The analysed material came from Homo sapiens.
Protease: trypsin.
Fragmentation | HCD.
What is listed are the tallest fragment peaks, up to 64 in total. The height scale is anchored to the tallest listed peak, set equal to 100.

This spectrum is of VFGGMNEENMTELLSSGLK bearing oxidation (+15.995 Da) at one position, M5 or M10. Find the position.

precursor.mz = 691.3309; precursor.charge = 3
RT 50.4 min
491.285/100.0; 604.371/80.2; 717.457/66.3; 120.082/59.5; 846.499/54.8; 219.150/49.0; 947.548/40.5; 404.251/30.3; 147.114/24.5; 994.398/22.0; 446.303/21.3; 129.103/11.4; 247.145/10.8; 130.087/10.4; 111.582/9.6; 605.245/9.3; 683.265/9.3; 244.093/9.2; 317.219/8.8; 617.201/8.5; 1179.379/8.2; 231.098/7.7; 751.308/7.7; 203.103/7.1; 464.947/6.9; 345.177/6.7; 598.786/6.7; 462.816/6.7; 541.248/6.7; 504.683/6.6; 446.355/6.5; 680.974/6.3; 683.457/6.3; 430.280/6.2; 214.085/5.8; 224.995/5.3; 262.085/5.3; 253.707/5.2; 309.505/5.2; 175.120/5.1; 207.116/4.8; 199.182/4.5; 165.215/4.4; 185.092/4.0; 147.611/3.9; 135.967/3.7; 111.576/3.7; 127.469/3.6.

Compatible with b7 at 751.308 and b9 at 994.398: M5. Not compatible: M10. Modified at M5: VFGGM[+15.9949]NEENMTELLSSGLK.

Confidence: 98%
Explained peaks:
- 120.08: Imm-F
- 129.10: y1-H2O
- 130.09: y1-NH3
- 147.11: y1
- 203.10: int TE-CO
- 219.15: a2
- 231.10: int TE
- 244.09: int NE
- 247.15: b2
- 262.09: int M[+15.9949]N
- 317.22: y3
- 345.18: int LSSG
- 404.25: y4
- 491.29: y5
- 604.37: y6
- 605.25: b6-NH3
- 717.46: y7
- 751.31: b7
- 846.50: y8
- 947.55: y9
- 994.40: b9